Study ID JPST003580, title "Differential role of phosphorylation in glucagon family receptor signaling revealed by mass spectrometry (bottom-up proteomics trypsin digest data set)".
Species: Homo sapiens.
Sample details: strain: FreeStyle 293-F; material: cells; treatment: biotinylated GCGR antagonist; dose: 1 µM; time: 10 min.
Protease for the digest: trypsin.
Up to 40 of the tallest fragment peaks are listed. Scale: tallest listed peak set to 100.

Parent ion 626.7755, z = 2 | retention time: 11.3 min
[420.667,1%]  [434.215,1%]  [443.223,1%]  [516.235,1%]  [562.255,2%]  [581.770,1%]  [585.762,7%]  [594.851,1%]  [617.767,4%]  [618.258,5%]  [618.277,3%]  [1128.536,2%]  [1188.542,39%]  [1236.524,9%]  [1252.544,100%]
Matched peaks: y3 +QMR = 434.215 | prec-H2O^2 = 617.767 | prec-NH3^2 = 618.258 | prec = 1252.544
Potential peptides:
1) QREM[Oxidation]EEQMR [55%]